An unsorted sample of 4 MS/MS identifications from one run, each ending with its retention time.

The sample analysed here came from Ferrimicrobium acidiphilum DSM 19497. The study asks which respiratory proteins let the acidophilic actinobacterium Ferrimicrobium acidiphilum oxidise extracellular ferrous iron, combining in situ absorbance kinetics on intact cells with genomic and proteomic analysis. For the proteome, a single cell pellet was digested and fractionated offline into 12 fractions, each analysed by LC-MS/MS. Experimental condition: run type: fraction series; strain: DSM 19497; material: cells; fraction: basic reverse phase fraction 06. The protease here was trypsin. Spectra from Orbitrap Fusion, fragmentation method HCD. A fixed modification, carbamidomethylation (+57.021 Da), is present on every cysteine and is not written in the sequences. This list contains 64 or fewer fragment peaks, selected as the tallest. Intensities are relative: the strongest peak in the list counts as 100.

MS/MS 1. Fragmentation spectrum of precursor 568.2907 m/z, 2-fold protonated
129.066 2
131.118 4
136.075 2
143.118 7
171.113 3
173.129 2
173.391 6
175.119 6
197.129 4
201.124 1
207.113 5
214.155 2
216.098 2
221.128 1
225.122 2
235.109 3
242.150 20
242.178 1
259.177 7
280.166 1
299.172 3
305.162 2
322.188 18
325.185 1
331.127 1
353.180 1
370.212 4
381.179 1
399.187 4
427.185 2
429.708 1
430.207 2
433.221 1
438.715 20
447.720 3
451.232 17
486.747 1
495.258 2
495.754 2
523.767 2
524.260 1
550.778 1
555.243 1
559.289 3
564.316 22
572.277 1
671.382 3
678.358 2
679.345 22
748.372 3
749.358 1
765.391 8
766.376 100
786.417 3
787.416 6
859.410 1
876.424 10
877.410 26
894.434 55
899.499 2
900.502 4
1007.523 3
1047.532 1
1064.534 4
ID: AGLQSN[Deamidated]IQ[Deamidated]FR
Confidence: very strong
Also possible: none
Assignments: b2 (129.066) | int GL-28 (143.118) | int GL (171.113) | y1 (175.119) | a3 (214.155) | int QS (216.098) | b3 (242.150) | int GLQ (299.172) | y2-17 (305.162) | y2 (322.188) | int QSN[Deamidated] (331.127) | b4-17 (353.180) | b4 (370.212) | y3-18 (433.221) | y7-18^2 (438.715) | y7^2 (447.720) | y3 (451.232) | y8-18^2 (495.258) | y8-17^2 (495.754) | y9-18^2 (523.767) | y9-17^2 (524.260) | b6-17 (555.243) | parent-18^2 (559.289) | y4 (564.316) | b6 (572.277) | y5 (679.345) | y6-18 (748.372) | y6-17 (749.358) | y6 (766.376) | y7-18 (876.424) | y7-17 (877.410) | y7 (894.434) | y8 (1007.523) | y9 (1064.534)
Eluted at 29.9 min

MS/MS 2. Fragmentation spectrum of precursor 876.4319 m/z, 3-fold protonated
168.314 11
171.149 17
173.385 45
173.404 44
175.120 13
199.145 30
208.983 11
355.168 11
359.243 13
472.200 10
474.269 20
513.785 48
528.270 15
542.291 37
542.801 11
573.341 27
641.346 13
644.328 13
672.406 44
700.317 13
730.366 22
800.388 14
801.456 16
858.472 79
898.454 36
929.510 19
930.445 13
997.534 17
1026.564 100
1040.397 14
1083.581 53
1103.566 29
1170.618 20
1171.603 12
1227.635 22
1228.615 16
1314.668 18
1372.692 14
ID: VVVN[Deamidated]DLGAEVDGSGSGSGPAGEVVDAIR
Confidence: strong
Also possible: none
Assignments: a2 (171.149) | y1 (175.120) | b2 (199.145) | y3 (359.243) | y4 (474.269) | y10^2 (513.785) | b5 (528.270) | y11^2 (542.291) | y5 (573.341) | b6 (641.346) | y6 (672.406) | y7 (801.456) | y8 (858.472) | b9 (898.454) | y9 (929.510) | b10 (997.534) | y10 (1026.564) | y11 (1083.581) | y12 (1170.618) | y13 (1227.635) | y14 (1314.668)
Eluted at 38.0 min

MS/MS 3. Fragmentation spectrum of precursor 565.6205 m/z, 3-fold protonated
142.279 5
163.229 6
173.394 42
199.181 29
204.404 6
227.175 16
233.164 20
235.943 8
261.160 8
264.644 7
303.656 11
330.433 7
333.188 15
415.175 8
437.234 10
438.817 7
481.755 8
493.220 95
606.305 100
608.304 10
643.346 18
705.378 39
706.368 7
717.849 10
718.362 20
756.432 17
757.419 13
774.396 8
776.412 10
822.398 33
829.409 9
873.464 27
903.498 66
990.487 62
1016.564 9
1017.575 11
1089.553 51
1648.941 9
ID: FLGYHGFPAVICASR
Confidence: very strong
Also possible: none
Assignments: a2 (233.164) | b2 (261.160) | y5^2 (303.656) | y3 (333.188) | int GYHG (415.175) | y8^2 (437.234) | y4 (493.220) | y5 (606.305) | y6 (705.378) | y13^2 (717.849) | y14^2 (774.396) | y7 (776.412) | b7 (822.398) | y8 (873.464) | b9 (990.487) | b10 (1089.553)
Eluted at 35.5 min

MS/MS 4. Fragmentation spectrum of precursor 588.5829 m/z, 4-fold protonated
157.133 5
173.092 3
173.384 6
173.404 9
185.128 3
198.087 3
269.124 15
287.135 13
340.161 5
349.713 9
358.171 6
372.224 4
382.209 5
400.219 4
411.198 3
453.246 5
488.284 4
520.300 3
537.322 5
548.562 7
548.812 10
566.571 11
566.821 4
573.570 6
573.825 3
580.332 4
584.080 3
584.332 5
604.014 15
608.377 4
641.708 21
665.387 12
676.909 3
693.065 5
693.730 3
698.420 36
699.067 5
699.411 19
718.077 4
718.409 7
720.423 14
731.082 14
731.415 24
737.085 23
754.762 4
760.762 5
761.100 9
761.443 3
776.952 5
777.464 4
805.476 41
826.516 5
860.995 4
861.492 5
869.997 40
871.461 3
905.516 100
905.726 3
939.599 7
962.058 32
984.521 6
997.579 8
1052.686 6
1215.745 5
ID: AAGGTAIAEGISHYILKPLIAER
Confidence: very strong
Also possible: none
Assignments: int AI-28 (157.133) | int TA (173.092) | int AI (185.128) | y2-17 (287.135) | b5-18 (340.161) | y6^2 (349.713) | b5 (358.171) | b6-18 (411.198) | y4 (488.284) | y14^3 (537.322) | y15^3 (580.332) | parent-18^4 (584.080) | parent-18^4+i (584.332) | y16^3 (604.014) | y10^2 (608.377) | y17^3 (641.708) | y18^3 (665.387) | y11^2 (676.909) | y6 (698.420) | y19^3 (699.067) | y20^3 (718.077) | y20^3+i (718.409) | y12^2 (720.423) | y21^3 (737.085) | y22^3 (760.762) | y22^3+i (761.100) | y14^2 (805.476) | y7 (826.516) | y15-18^2 (860.995) | y15-17^2 (861.492) | y15^2 (869.997) | y16^2 (905.516) | y8 (939.599) | y17^2 (962.058) | y18^2 (997.579) | y9 (1052.686) | y10 (1215.745)
Eluted at 40.2 min